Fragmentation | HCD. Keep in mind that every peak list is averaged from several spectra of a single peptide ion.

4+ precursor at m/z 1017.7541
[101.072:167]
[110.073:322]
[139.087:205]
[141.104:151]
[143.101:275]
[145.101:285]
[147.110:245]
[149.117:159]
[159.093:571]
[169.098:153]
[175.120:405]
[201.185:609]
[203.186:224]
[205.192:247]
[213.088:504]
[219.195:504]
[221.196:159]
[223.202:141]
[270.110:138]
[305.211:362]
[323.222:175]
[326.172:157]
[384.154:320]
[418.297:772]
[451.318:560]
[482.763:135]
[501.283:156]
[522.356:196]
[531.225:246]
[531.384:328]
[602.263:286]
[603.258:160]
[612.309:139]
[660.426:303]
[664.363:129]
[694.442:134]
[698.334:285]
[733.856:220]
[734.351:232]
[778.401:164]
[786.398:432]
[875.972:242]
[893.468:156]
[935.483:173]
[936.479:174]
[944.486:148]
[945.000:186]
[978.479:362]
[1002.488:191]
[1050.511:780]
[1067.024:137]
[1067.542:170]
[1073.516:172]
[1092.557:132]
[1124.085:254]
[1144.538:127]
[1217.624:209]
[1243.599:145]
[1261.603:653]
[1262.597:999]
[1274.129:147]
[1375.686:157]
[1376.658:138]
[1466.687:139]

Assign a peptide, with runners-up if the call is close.
[+304.2054]-LLEC[+57.0215]DDPDLFNWLMNHGK[+304.2054]PADAELEMMVR
Est. probability: 99%

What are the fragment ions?
y1 175.120
y6 778.401
y8 978.479
y11 1261.603
y13(2+) 875.972
y14(2+) 944.486
y16(2+) 1067.024
b1 418.297
b2 531.384
b3 660.426
b5 935.483
b6 1050.511
b8 1262.597
b9 1375.686
b18(3+) 936.479
y11-18 1243.599
int PDL 326.172
imm(H) 110.073
imm(W) 159.093
intact tag 305.211
y14(2+) isotope 945.000
y16(2+) isotope 1067.542

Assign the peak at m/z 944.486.
Peak at m/z 944.486, assigned y14(2+): the last 14 residues (HGKPADAELEMMVR), charge 2+.